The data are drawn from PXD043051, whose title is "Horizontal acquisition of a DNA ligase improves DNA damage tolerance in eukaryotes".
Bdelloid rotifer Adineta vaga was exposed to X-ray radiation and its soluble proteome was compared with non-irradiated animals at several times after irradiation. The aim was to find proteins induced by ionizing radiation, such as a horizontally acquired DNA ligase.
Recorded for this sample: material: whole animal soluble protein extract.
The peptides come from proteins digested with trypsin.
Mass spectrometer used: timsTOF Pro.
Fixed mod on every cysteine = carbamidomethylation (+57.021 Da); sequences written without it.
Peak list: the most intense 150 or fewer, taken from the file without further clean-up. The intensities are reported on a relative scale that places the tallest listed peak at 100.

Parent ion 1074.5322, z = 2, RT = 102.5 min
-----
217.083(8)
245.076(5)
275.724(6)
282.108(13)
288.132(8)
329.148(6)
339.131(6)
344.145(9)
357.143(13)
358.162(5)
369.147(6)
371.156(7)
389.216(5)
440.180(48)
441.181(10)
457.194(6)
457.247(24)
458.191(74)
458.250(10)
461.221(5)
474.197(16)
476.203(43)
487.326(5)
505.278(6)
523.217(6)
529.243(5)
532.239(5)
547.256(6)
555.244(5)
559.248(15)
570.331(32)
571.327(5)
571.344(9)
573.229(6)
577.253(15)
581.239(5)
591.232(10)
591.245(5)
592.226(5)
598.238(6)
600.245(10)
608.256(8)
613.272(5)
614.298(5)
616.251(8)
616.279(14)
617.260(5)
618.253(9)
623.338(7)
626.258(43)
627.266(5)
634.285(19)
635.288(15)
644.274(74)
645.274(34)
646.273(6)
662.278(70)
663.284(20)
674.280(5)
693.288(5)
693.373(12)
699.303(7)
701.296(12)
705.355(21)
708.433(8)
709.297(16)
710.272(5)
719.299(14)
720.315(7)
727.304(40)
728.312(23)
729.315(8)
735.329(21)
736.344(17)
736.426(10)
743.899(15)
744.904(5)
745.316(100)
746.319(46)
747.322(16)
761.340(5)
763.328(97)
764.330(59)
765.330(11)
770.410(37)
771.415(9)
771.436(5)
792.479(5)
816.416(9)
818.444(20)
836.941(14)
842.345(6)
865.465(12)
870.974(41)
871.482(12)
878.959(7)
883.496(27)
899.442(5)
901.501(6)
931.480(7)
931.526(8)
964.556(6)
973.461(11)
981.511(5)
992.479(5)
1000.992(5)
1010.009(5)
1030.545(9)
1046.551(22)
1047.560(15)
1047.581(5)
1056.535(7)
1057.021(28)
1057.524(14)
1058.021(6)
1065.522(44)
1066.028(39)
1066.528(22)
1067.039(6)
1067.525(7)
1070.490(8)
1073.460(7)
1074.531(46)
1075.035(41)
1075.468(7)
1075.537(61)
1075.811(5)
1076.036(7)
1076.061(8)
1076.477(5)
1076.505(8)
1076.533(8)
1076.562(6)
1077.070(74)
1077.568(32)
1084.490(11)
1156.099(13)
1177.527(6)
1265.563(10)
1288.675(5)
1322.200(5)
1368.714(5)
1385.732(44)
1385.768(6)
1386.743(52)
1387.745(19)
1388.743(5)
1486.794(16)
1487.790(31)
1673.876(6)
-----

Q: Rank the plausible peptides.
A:
- ADTSTWTPLEYIAELFYK, high

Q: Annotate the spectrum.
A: 217.08 internal-DT, 357.14 b4-H2O, 457.25 y3, 458.19 b5-H2O, 458.25 y3 13C, 476.20 b5, 570.33 y4, 634.29 a6, 635.29 a6 13C, 644.27 b6-H2O, 645.27 b6-H2O 13C, 646.27 b6-H2O 13C2, 662.28 b6, 663.28 b6 13C, 693.37 y11++, 735.33 a7, 743.90 y12++, 745.32 b7-H2O, 746.32 b7-H2O 13C, 747.32 b7-H2O 13C2, 763.33 b7, 764.33 b7 13C, 765.33 b7 13C2, 770.41 y6, 771.42 y6 13C, 836.94 y13++, 865.47 y7-H2O, 878.96 y14-NH3++, 883.50 y7, 973.46 b9, 981.51 y16++, 1046.55 y8, 1047.56 y8 13C, 1065.52 precursor-H2O++, 1066.03 precursor-H2O++ 13C, 1066.53 precursor-H2O++ 13C2, 1067.04 precursor-H2O++ 13C3, 1074.53 precursor++, 1075.04 precursor++ 13C, 1075.54 precursor++ 13C2, 1076.04 precursor++ 13C3, 1084.49 b10-H2O, 1265.56 b11, 1288.68 y10, 1368.71 y11-NH3, 1385.73 y11, 1386.74 y11 13C, 1387.75 y11 13C2, 1388.74 y11 13C3, 1486.79 y12

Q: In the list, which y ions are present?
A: y3, y4, y6, y7, y8, y10, y11, y12, y13 and y16.

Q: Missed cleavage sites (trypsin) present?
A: None.